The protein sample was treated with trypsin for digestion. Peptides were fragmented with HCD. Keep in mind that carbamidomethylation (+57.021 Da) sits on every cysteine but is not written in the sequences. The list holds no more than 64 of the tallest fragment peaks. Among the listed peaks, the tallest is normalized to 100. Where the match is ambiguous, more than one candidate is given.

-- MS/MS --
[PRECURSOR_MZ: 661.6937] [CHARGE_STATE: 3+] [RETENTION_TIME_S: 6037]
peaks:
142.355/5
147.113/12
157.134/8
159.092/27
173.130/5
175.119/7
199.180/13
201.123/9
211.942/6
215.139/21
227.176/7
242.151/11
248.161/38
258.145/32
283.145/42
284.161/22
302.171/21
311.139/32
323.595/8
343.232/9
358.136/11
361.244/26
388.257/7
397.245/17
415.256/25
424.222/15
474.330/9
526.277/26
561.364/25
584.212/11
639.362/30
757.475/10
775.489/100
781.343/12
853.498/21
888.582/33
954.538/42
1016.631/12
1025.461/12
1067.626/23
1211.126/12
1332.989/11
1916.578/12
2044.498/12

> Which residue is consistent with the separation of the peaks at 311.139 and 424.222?
Peak-to-peak difference 113.083; matches leucine or isoleucine (L/I), residue mass 113.084.

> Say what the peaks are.
147.11  y1+ +K
248.16  y2+ +T
361.24  y3+ +L
474.33  y4+ +L
561.36  y5+ +S
775.49  y7+ +IT
388.26  y7++
888.58  y8+ +I
1016.63  y10+ +GA
311.14  b2+ +FY
424.22  b3+ +L
781.34  b7+
343.23  y3-H2O+
757.48  y7-H2O+
283.15  a2+
173.13  int SL-CO
199.18  int II-CO
201.12  int SL
215.14  int IT
227.18  int II
242.15  int LQ
284.16  int ITS-H2O
302.17  int ITS
358.14  int QGGD
415.26  int IITS
159.09  Imm-W

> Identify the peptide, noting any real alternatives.
1. FYLQGGDWGAIITSLLTK | 99%

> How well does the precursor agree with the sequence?
The computed m/z is 661.6910; the error is therefore +4.0 ppm.

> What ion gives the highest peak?
m/z 775.489 is assigned as y7+, that is, the last 7 residues (ITSLLTK), charge 1+.

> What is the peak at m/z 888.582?
The ion observed at m/z 888.582 is y8+. It represents the last 8 residues (IITSLLTK), charge 1+.